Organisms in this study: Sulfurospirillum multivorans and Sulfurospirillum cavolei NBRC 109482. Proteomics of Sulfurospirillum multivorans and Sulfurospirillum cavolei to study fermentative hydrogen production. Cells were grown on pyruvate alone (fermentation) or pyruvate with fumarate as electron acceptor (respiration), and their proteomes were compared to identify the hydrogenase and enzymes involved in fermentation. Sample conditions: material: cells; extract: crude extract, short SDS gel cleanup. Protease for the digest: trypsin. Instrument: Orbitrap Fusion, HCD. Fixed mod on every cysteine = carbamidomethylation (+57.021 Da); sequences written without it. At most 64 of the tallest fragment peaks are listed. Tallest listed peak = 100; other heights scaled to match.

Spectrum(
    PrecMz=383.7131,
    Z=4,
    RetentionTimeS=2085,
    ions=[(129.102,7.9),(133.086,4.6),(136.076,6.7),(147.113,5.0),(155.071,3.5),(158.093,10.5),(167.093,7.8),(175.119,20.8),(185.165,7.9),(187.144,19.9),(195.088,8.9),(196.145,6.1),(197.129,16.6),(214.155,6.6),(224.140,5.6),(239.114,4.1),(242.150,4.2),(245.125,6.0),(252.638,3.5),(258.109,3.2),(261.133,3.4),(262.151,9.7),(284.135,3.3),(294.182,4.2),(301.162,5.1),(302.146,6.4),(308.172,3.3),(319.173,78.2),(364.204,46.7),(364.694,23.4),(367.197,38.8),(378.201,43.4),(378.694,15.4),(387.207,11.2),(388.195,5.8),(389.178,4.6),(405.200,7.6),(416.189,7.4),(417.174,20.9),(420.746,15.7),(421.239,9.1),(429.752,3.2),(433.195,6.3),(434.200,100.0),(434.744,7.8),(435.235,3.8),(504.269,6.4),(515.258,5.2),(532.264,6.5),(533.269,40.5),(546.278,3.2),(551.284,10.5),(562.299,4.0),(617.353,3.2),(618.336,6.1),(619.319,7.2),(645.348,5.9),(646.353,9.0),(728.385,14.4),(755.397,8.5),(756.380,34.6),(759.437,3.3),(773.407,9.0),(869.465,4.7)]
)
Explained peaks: {"y1": 175.119, "y2": 262.151, "y3": 319.173, "y4": 434.200, "y5": 533.269, "y6": 646.353, "y7": 759.437, "b2": 242.150, "b7": 773.407, "b7++": 387.207, "y1-NH3": 158.093, "y2-NH3": 245.125, "y3-H2O": 301.162, "y3-NH3": 302.146, "y4-H2O": 416.189, "y4-NH3": 417.174, "y5-H2O": 515.258, "b2-H2O": 224.140, "b5-NH3": 562.299, "b6-H2O": 618.336, "b6-NH3": 619.319, "b7-H2O": 755.397, "b7-NH3": 756.380, "b7-H2O++": 378.201, "b7-NH3++": 378.694, "b8-NH3": 869.465, "b8-H2O++": 434.744, "b8-NH3++": 435.235, "a2": 214.155, "internal HG-CO": 167.093, "internal HG": 195.088, "internal TH": 239.114, "internal GHI": 308.172, "internal THGH": 433.195}
Matches:
- QLVTHGHILVN[+0.9840]GSR (99%)
Formula: C66H110N22O20; Calculated monoisotopic mass: 1530.8267 Da; Precursor mass error: -2.2 ppm; Intensity explained: 64%; Cleavages seen: 8 of 13; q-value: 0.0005; Taxon: Sulfurospirillum multivorans; Precursor neutral mass: 1530.823 Da; Stretches of unproven order: Q1-L2, V3-H7